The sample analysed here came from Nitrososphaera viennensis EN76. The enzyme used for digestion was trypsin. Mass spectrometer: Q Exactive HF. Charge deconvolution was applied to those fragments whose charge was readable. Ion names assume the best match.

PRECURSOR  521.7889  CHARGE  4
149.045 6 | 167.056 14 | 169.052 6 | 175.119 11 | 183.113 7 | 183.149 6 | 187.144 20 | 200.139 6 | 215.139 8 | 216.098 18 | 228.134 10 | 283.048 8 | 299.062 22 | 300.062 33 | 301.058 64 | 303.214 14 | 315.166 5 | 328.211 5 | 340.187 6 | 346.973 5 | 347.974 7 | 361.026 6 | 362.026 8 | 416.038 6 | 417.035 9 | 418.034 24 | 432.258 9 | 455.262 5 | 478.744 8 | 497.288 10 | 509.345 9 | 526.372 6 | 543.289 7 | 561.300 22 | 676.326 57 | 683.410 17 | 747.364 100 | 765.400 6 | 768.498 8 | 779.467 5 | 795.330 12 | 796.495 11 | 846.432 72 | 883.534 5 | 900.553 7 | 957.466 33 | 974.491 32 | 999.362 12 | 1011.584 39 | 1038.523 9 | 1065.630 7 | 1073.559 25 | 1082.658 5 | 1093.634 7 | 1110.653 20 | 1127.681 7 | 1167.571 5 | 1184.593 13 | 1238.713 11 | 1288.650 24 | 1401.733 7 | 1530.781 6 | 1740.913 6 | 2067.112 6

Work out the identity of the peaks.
[(175.119, "y1"), (200.139, "internal QV-CO"), (216.098, "internal SQ"), (228.134, "internal QV"), (303.214, "y2"), (315.166, "internal SQV"), (340.187, "internal PIE"), (432.258, "y3"), (455.262, "internal QVQV"), (478.744, "y8-H2O++"), (497.288, "b9-H2O++"), (543.289, "y4-H2O"), (561.300, "y4"), (676.326, "y5"), (683.410, "b6"), (747.364, "y6"), (768.498, "a7"), (779.467, "b7-NH3"), (796.495, "b7"), (846.432, "y7"), (883.534, "b8"), (957.466, "y8-NH3"), (974.491, "y8"), (1011.584, "b9"), (1073.559, "y9"), (1082.658, "a10"), (1093.634, "b10-NH3"), (1110.653, "b10"), (1184.593, "y10-NH3"), (1238.713, "b11"), (1288.650, "y11"), (1401.733, "y12"), (1530.781, "y13"), (1740.913, "y15")]

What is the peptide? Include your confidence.
KSKPIEISQVQVADEEKR (prob. 0.99)

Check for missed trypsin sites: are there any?
Missed after K1 and K17; count 2.

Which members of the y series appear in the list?
y1, y2, y3, y4, y5, y6, y7, y8, y9, y11, y12, y13 and y15.

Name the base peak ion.
That's y6 at m/z 747.364, in other words the last 6 residues (ADEEKR), charge 1+.